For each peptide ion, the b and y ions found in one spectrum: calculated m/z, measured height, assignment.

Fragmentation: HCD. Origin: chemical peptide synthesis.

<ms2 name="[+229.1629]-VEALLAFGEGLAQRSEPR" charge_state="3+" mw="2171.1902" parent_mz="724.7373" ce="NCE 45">
<mass>175.119 272.172 329.239 401.214 458.281 488.246 507.278 529.318 600.310 642.402 709.363 755.486 765.905 822.447 843.443 857.965 922.487 973.592 1013.549 1030.613 1159.656 1199.613 1216.677 1346.681 1530.802</mass>
<y>51 100 18 2 38 7 5 59 1 72 2 34 2 2 2 2 1 3 1 2 2 2 1 2 1</y>
<label>"y1" "y2" "b1" "y3" "b2" "y4" "y9 2+" "b3" "y11 2+" "b4" "y13 2+" "b5" "y14 2+" "y15 2+" "y7" "y16 2+" "y17 2+" "b7" "y9" "b8" "b9" "y11" "b10" "y12" "y14"</label>
</ms2>

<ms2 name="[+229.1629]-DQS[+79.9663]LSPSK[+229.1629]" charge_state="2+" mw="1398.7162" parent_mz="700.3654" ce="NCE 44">
<mass>345.197 376.276 463.308 473.256 560.361 647.393 927.475</mass>
<y>100 43 17 33 87 38 1</y>
<label>"b1" "y1" "y2" "b2" "y3" "y4" "y6"</label>
</ms2>

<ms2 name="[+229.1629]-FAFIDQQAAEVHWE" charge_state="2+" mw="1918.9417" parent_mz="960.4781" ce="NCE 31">
<mass>148.060 334.140 377.239 448.276 471.199 570.267 595.344 699.310 708.428 770.347 793.912 823.455 841.384 886.952 951.514 1079.572 1097.501 1150.609 1221.646 1350.689 1449.758</mass>
<y>1 25 20 23 100 18 31 6 37 6 53 52 3 10 21 21 2 17 14 27 22</y>
<label>"y1" "y2" "b1" "b2" "y3" "y4" "b3" "y5" "b4" "y6" "b12 2+" "b5" "y7" "b13 2+" "b6" "b7" "y9" "b8" "b9" "b10" "b11"</label>
</ms2>

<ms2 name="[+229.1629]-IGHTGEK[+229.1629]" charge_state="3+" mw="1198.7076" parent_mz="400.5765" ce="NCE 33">
<mass>269.171 319.695 332.197 343.254 348.206 376.276 400.276 412.727 429.238 505.318 537.335 562.340 663.387</mass>
<y>55 21 3 11 6 53 86 11 4 33 39 100 38</y>
<label>"b3 2+" "b4 2+" "y4 2+" "b1" "b5 2+" "y1" "b2" "b6 2+" "y6 2+" "y2" "b3" "y3" "y4"</label>
</ms2>

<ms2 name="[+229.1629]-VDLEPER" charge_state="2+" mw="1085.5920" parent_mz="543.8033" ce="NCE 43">
<mass>175.119 304.162 329.239 401.214 444.266 530.257 557.350 643.341 686.392 758.368 783.445 912.488</mass>
<y>100 3 16 61 72 3 24 27 30 6 2 4</y>
<label>"y1" "y2" "b1" "y3" "b2" "y4" "b3" "y5" "b4" "y6" "b5" "b6"</label>
</ms2>

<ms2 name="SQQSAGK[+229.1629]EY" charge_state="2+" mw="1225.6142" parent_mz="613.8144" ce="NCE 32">
<mass>182.081 216.098 344.156 431.188 668.382 725.403 796.440 883.472 1011.531</mass>
<y>7 64 14 5 7 80 59 100 58</y>
<label>"y1" "b2" "b3" "b4" "y3" "y4" "y5" "y6" "y7"</label>
</ms2>

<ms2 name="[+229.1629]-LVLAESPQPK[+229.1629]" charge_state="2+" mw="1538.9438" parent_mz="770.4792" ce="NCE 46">
<mass>343.254 376.276 442.323 473.328 555.407 601.387 626.444 698.440 755.486 785.472 842.518</mass>
<y>100 18 67 86 35 1 20 7 13 2 5</y>
<label>"b1" "y1" "b2" "y2" "b3" "y3" "b4" "y4" "b5" "y5" "b6"</label>
</ms2>

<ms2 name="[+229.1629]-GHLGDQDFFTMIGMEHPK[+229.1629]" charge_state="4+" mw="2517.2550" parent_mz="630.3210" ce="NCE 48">
<mass>212.629 237.168 269.171 287.192 297.682 305.697 355.195 376.276 419.224 424.251 464.250 473.328 476.738 537.335 550.272 594.356 610.387 709.383 837.442 927.492 952.469</mass>
<y>8 2 3 17 9 4 26 22 7 71 2 100 34 12 5 5 4 14 1 3 5</y>
<label>"b2 2+" "y2 2+" "b3 2+" "b1" "b4 2+" "y3 2+" "b5 2+" "y1" "b6 2+" "b2" "y6 2+" "y2" "b7 2+" "b3" "b8 2+" "b4" "y3" "b5" "b6" "y6" "b7"</label>
</ms2>

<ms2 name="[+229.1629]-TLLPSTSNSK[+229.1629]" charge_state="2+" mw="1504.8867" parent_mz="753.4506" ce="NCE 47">
<mass>331.218 376.276 444.302 463.308 557.386 577.351 664.383 765.430 852.462 949.515</mass>
<y>100 12 57 9 14 4 4 2 3 7</y>
<label>"b1" "y1" "b2" "y2" "b3" "y3" "y4" "y5" "y6" "y7"</label>
</ms2>

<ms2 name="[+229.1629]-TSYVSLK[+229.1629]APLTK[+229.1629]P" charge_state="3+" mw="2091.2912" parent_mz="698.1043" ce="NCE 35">
<mass>331.218 473.328 574.376 581.313 606.908 619.381 654.900 680.382 706.966 759.968 767.414 784.513 855.550 881.548</mass>
<y>11 22 22 11 11 89 100 22 22 22 11 78 22 11</y>
<label>"b1" "y2" "y3" "b3" "y7 2+" "b7 2+" "b8 2+" "b4" "y9 2+" "b10 2+" "b5" "y5" "y6" "y12 2+"</label>
</ms2>

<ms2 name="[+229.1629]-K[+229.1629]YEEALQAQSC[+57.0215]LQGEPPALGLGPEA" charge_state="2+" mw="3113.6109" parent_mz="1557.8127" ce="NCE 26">
<mass>316.150 373.172 486.256 543.277 587.428 656.361 824.451 879.534 921.504 1004.532 1008.577 1033.043 1050.547 1079.614 1097.564 1107.568 1146.091 1192.698 1194.617 1230.136 1235.627 1286.678 1315.188 1320.756 1371.730 1391.793 1400.241 1513.289 1519.852 1606.884 1879.999</mass>
<y>3 3 2 6 2 7 3 1 100 3 1 1 2 2 18 7 4 3 1 6 2 21 8 5 26 4 12 2 3 2 1</y>
<label>"y3" "y4" "y5" "y6" "b1" "y7" "y9" "b3" "y10" "b13 2+" "b4" "b14 2+" "y11" "b5" "b15 2+" "y12" "b16 2+" "b6" "b17 2+" "b18 2+" "y13" "b19 2+" "b20 2+" "b7" "b21 2+" "b8" "b22 2+" "b24 2+" "b9" "b10" "b12"</label>
</ms2>

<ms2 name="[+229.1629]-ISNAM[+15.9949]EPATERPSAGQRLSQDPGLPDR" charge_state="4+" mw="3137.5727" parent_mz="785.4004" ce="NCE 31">
<mass>175.119 654.357 750.052 829.082 891.444 988.828</mass>
<y>21 89 21 100 11 16</y>
<label>"y1" "y6" "y21 3+" "b21 3+" "b6" "b26 3+"</label>
</ms2>